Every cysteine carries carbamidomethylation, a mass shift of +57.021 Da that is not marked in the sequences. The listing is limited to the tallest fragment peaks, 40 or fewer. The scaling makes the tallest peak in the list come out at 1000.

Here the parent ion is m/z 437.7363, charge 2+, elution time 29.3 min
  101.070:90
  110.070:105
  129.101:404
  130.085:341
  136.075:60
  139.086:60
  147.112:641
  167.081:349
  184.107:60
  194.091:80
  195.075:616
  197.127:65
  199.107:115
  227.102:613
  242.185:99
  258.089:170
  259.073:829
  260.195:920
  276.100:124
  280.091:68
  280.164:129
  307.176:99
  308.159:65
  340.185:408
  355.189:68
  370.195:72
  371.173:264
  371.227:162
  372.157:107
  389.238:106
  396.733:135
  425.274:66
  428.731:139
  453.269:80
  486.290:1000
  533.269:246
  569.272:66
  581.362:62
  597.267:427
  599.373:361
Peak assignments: 147.112 y1, 260.195 y2, 389.238 y3, 486.290 y4, 599.373 y5, 276.100 b2, 129.101 y1-H2O, 130.085 y1-NH3, 242.185 y2-H2O, 371.227 y3-H2O, 581.362 y5-H2O, 258.089 b2-H2O, 259.073 b2-NH3, 371.173 b3-H2O, 372.157 b3-NH3, 597.267 b5-H2O, 101.070 a1, 428.731 prec-H2O++, 199.107 int(PE-CO), 227.102 int(PE), 340.185 int(LPE), 453.269 int(LPEI)
Best candidate: QM(+15.99)LPEIK (secure, 99%)
PTMs: oxidation on M2 | Share of listed intensity explained: 76% | Bond coverage: 5 of 6 | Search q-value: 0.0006 | Source protein: Chorismate synthase (aroC, A5FB38) | Location: 143-149 | Species: Flavobacterium johnsoniae | Observed mass: 873.458 Da | Order not fixed by the main ion series: Q1-M2

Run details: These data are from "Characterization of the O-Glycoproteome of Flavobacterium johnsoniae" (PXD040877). Source organism: Flavobacterium johnsoniae UW101. The sample: strain: UW101; material: soluble fraction; extract: SDS-PAGE gel bands, trypsin digest. Digestion was done with trypsin. Note that the instrument was Orbitrap Fusion Lumos.